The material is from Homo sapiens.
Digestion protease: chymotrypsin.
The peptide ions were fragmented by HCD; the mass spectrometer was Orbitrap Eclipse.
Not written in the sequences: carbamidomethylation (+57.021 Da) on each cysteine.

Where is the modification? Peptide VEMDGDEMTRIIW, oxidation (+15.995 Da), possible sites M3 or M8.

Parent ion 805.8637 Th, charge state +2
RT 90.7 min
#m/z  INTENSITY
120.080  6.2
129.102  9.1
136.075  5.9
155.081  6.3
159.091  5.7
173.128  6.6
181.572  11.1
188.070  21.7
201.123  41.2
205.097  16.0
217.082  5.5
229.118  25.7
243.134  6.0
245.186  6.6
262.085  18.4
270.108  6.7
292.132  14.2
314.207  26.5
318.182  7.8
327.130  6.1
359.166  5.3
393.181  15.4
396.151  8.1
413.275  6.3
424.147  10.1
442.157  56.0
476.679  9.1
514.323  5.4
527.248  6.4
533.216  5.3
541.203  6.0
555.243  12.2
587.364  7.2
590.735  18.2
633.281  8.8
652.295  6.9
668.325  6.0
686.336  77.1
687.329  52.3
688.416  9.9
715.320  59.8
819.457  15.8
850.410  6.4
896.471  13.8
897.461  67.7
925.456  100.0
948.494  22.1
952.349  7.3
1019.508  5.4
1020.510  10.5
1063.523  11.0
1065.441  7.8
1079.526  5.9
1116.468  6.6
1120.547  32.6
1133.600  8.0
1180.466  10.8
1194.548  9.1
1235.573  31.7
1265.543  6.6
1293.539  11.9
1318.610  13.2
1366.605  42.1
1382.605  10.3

It is on M3, making the peptide VEM[Oxidation]DGDEMTRIIW. For y(7) at 948.494, y(9) at 1120.547 and y(10) at 1235.573, M3 gives a match and placement on M8 gives none.

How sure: 99%
Fragment ions: 205.097 y(1), 318.182 y(2), 587.364 y(4), 688.416 y(5), 819.457 y(6), 948.494 y(7), 1063.523 y(8), 1120.547 y(9), 1235.573 y(10), 1382.605 y(11), 229.118 b(2), 1180.466 b(10), 590.735 b(10)²⁺, 1293.539 b(11), 1318.610 y(11)-CH4SO, 1116.468 b(10)-CH4SO, 201.123 a(2), 1265.543 a(11), 159.091 imm(W)